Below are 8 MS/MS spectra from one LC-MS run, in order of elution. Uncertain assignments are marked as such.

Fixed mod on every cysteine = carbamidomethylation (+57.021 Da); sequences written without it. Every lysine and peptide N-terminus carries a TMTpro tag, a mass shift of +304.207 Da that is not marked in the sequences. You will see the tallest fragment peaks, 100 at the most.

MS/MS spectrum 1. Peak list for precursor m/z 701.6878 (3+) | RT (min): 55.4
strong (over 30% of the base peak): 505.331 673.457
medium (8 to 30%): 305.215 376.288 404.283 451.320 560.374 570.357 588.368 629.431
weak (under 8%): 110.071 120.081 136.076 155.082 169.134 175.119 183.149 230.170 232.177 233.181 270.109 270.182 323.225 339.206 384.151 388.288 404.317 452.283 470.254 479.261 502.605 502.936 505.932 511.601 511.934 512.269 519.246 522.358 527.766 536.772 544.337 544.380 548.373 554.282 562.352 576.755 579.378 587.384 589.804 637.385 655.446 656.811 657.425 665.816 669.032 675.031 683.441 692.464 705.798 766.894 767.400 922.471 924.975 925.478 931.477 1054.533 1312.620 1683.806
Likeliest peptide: FRS[Phospho]FDDEEIQK via the M+1 peak
Match probability: 0.90
Explained intensity: 12%; Source protein: A-kinase anchor protein 8 (AKAP8, O43823)
What each peak is:
  451.320 y1 +K
  579.378 y2 +Q
  692.464 y3 +I
  452.283 b1 +F
  519.246 b5 2+
  576.755 b6 2+ +D
  705.798 b8 2+ +EE
  562.352 y2-NH3
  339.206 b3-H3PO4 2+
  470.254 b5-H3PO4 2+
  1054.533 b6-H3PO4
  527.766 b6-H3PO4 2+
  1312.620 b8-H3PO4
  656.811 b8-H3PO4 2+
  120.081 Imm-F
  305.215 tag ion

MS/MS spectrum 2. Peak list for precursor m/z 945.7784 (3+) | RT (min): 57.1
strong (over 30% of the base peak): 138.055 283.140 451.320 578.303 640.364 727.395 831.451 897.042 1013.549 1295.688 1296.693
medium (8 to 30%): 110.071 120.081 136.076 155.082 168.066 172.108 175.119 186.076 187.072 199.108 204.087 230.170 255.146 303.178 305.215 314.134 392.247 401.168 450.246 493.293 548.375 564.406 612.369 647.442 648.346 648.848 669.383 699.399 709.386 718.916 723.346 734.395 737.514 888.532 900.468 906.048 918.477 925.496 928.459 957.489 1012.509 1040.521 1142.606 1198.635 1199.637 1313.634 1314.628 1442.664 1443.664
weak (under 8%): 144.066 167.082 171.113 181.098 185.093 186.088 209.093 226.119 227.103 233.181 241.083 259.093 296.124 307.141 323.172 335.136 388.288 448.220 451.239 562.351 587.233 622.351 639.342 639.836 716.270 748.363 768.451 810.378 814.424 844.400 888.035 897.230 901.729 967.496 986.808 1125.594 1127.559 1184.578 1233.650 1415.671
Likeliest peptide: STFSPTDSGEEPGQLS[Phospho]PGVQFQR
Match probability: 0.99
Explained intensity: 51%; Source protein: Cyclin-dependent kinase 18 (CDK18, Q07002); Cleavage: one end was not made by the enzyme
What each peak is:
  175.119 y1 +R
  303.178 y2 +Q
  450.246 y3 +F
  578.303 y4 +Q
  734.395 y6 +GV
  831.451 y7 +P
  392.247 b1 +S
  493.293 b2 +T
  640.364 b3 +F
  727.395 b4 +S
  925.496 b6 +PT
  1040.521 b7 +D
  1127.559 b8 +S
  1184.578 b9 +G
  1442.664 b11 +EE
  814.424 y7-NH3
  900.468 y8-H3PO4
  1013.549 y9-H3PO4
  1198.635 y11-H3PO4
  1295.688 y12-H3PO4
  648.346 y12-H3PO4 2+
  622.351 b3-H2O
  709.386 b4-H2O
  612.369 a3
  699.399 a4
  283.140 int(PGQ)
  296.124 int(PTD-H2O)
  314.134 int(PTD)
  401.168 int(SPTD)
  587.233 int(PTDSGE)
  120.081 Imm-F
  305.215 tag ion
  648.848 y12-H3PO4 2+ iso1
  1199.637 y11-H3PO4 iso1
  1296.693 y12-H3PO4 iso1
  1443.664 b11 iso1

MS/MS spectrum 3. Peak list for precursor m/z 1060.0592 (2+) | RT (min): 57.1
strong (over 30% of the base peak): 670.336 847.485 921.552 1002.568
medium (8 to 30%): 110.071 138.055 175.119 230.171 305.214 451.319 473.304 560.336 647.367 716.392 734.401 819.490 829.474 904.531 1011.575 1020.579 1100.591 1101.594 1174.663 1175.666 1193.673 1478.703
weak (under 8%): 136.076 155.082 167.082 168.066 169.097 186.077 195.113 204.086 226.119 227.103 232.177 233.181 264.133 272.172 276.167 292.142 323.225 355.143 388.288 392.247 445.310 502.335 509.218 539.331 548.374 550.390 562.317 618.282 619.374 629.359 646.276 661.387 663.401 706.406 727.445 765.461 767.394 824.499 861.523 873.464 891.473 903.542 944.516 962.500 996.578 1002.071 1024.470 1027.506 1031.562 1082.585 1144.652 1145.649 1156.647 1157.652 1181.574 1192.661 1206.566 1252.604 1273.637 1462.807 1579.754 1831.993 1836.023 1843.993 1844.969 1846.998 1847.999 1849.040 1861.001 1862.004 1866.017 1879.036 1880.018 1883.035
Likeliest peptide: PASSSLPSS[Phospho]PPPQLLTR
Match probability: 0.98
Explained intensity: 42%; Source protein: Nuclear pore complex protein Nup88 (NUP88, Q99567)
What each peak is:
  175.119 y1 +R
  276.167 y2 +T
  502.335 y4 +LL
  727.445 y6 +PQ
  824.499 y7 +P
  921.552 y8 +P
  473.304 b2 +PA
  560.336 b3 +S
  647.367 b4 +S
  734.401 b5 +S
  847.485 b6 +L
  1031.562 b8 +PS
  903.542 y8-H2O
  904.531 y8-NH3
  1174.663 y11-H3PO4
  629.359 b4-H2O
  716.392 b5-H2O
  829.474 b6-H2O
  1100.591 b9-H3PO4
  445.310 a2
  619.374 a4
  706.406 a5
  819.490 a6
  305.214 tag ion
  1101.594 b9-H3PO4 iso1
  1175.666 y11-H3PO4 iso1

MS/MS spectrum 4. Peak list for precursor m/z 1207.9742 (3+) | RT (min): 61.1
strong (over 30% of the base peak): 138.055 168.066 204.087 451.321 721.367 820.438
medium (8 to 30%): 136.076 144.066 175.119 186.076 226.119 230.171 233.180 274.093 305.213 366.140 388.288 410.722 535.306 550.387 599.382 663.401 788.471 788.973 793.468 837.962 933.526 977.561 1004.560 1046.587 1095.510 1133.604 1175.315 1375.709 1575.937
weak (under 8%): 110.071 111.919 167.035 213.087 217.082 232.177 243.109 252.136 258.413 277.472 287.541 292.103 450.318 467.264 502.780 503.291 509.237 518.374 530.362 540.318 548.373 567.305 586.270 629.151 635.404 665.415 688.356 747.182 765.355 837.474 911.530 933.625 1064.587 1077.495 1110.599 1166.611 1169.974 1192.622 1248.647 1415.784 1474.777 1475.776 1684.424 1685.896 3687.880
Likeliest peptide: TEADVLAENQVLDSSAPKS[Phospho]PSQDVK via the M+1 peak
Match probability: 0.98
Explained intensity: 35%; Source protein: FMR1-interacting protein NUFIP1 (NUFIP1, Q9UHK0)
What each peak is:
  451.321 y1 +K
  550.387 y2 +V
  665.415 y3 +D
  793.468 y4 +Q
  977.561 y6 +PS
  837.474 y9 2+ +PKS[Phospho]
  535.306 b2 +TE
  721.367 b4 +AD
  820.438 b5 +V
  933.526 b6 +L
  1004.560 b7 +A
  1133.604 b8 +E
  1375.709 b10 +NQ
  1474.777 b11 +V
  1046.587 y7-H3PO4
  1575.937 y9-H3PO4
  788.471 y9-H3PO4 2+
  305.213 tag ion
  788.973 y9-H3PO4 2+ iso1
  1475.776 b11 iso1

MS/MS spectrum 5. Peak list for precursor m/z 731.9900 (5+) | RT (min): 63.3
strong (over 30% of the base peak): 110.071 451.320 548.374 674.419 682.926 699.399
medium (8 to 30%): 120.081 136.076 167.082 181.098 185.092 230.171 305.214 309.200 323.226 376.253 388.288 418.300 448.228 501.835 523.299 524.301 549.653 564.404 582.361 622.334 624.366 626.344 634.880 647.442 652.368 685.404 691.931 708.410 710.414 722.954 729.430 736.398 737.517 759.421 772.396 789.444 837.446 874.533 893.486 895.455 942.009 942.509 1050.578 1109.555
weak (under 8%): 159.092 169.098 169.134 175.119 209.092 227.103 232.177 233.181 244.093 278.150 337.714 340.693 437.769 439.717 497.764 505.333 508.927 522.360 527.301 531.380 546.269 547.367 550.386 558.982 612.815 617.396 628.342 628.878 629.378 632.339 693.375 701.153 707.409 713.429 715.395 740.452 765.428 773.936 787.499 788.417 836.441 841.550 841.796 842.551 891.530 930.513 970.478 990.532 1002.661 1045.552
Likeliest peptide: ATFPDKEPT[Phospho]PPPITSSHLPSHFMK via the M+1 peak
Match probability: 0.99
Explained intensity: 33%; Source protein: Ataxin-1-like (ATXN1L, P0C7T5)
What each peak is:
  451.320 y1 +K
  582.361 y2 +M
  729.430 y3 +F
  1050.578 y6 +PSH
  788.417 y11 2+
  893.486 y13 2+ +PI
  942.009 y14 2+ +P
  628.342 y14 3+
  990.532 y15 2+ +P
  376.253 b1 +A
  624.366 b3 +TF
  836.441 b5 +PD
  634.880 b6 2+ +K
  699.399 b7 2+ +E
  789.444 b9-H3PO4 2+
  110.071 Imm-H
  120.081 Imm-F
  305.214 tag ion
  837.446 b5 iso1
  942.509 y14 2+ iso1

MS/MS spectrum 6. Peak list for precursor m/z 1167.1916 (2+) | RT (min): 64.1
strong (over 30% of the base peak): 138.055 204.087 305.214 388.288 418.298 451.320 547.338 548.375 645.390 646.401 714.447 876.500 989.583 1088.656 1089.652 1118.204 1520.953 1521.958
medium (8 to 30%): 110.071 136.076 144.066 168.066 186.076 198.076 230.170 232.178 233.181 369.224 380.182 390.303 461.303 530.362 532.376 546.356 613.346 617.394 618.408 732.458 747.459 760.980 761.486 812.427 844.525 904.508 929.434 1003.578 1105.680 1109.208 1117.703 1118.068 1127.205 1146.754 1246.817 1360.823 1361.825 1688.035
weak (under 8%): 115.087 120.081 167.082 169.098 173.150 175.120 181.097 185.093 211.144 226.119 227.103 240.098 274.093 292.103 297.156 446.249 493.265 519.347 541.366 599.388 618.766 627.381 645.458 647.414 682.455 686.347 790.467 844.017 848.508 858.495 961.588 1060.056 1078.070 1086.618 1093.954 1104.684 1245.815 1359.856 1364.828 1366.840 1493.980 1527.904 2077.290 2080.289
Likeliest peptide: LEVTEIVKPS[Phospho]PK via the M+1 peak
Match probability: 0.99
Explained intensity: 52%; Source protein: E3 ubiquitin-protein ligase RBBP6 (RBBP6, Q7Z6E9)
What each peak is:
  451.320 y1 +K
  548.375 y2 +P
  812.427 y4 +PS[Phospho]
  418.298 b1 +L
  547.338 b2 +E
  747.459 b4 +VT
  876.500 b5 +E
  989.583 b6 +I
  1088.656 b7 +V
  1520.953 b8 +K
  760.980 b8 2+
  530.362 y2-H2O
  617.394 y3-H3PO4
  714.447 y4-H3PO4
  1146.754 y5-H3PO4
  1245.815 y6-H3PO4
  844.525 y10-H3PO4 2+
  858.495 b5-H2O
  844.017 b10-H3PO4 2+
  390.303 a1
  519.347 a2
  618.408 a3
  848.508 a5
  961.588 a6
  1117.703 precursor-H3PO4 2+
  645.458 int(IVK)
  305.214 tag ion
  761.486 b8 2+ iso1
  1089.652 b7 iso1
  1118.204 precursor-H3PO4 2+ iso1
  1246.817 y6-H3PO4 iso1
  1521.958 b8 iso1

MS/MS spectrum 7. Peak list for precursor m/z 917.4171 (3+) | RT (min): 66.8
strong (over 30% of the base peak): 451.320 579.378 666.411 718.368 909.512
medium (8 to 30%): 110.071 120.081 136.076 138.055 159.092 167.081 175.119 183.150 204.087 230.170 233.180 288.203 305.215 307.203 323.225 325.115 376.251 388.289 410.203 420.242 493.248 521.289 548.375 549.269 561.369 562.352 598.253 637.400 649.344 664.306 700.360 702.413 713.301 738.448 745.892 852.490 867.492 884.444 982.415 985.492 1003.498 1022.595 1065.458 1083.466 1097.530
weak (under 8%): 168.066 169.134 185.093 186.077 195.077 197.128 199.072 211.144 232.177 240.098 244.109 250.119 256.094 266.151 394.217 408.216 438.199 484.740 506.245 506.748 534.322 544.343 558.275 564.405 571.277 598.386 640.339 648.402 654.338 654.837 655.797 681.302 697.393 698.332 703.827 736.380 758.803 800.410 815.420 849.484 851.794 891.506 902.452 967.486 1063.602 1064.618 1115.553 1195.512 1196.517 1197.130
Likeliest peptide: DTQS[Phospho]PSTCS[Phospho]EGLLGWSQK via the M+1 peak
Match probability: 0.75
Runners-up: DTQS[Phospho]PST[Phospho]CSEGLLGWSQK via the M+1 peak (confidence 0.10); DTQSPS[Phospho]TCS[Phospho]EGLLGWSQK via the M+1 peak (confidence 0.05); DTQS[Phospho]PS[Phospho]TCSEGLLGWSQK via the M+1 peak (confidence 0.05)
The peaks do not settle the modification site.
Source protein: 182 kDa tankyrase-1-binding protein (TNKS1BP1, Q9C0C2)
What each peak is, assuming the first:
  451.320 y1 +K
  579.378 y2 +Q
  666.411 y3 +S
  852.490 y4 +W
  909.512 y5 +G
  1022.595 y6 +L
  420.242 b1 +D
  521.289 b2 +T
  649.344 b3 +Q
  561.369 y2-H2O
  562.352 y2-NH3
  648.402 y3-H2O
  891.506 y5-H2O
  718.368 b4-H3PO4
  815.420 b5-H3PO4
  902.452 b6-H3PO4
  982.415 b6-H2O
  1003.498 b7-H3PO4
  1083.466 b7-H2O
  167.081 int(PS-H2O)
  185.093 int(PS)
  244.109 int(GW)
  159.092 Imm-W
  305.215 tag ion

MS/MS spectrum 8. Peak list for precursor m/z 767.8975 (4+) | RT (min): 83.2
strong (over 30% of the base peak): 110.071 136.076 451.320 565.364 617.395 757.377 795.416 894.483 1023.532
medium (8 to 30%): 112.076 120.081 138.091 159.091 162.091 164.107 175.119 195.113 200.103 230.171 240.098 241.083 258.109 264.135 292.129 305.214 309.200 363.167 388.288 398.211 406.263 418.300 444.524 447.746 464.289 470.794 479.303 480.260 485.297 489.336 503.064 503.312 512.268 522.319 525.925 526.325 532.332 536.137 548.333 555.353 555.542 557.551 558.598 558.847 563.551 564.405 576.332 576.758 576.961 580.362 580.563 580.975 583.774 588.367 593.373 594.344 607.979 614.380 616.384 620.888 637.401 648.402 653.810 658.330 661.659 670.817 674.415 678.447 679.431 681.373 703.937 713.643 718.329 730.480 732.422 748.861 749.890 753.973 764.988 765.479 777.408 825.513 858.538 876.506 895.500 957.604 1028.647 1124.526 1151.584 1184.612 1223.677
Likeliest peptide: TSTSNVEQYQAMVTSLEESLNK via the M+1 peak
Match probability: 0.95
Explained intensity: 37%; Source protein: Nucleoprotein TPR (TPR, P12270)
What each peak is:
  451.320 y1 +K
  565.364 y2 +N
  678.447 y3 +L
  765.479 y4 +S
  1223.677 y8
  406.263 b1 +T
  594.344 b3 +ST
  681.373 b4 +S
  795.416 b5 +N
  894.483 b6 +V
  1023.532 b7 +E
  1151.584 b8 +Q
  548.333 y2-NH3
  876.506 y5-H2O
  576.332 b3-H2O
  777.408 b5-H2O
  363.167 int(YQA)
  136.076 Imm-Y
  305.214 tag ion

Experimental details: The sample comes from Homo sapiens. The sample: strain: HEC-50B; material: cells; time: 12 days culture; extract: phosphopeptides (Fe-NTA enrichment); mixed conditions: wild type and MAPK14 knockout, 2D monolayer and 3D spheroid; fraction: 2. The digesting enzyme was trypsin. Precursors were fragmented using HCD; instrument: Orbitrap Exploris 480.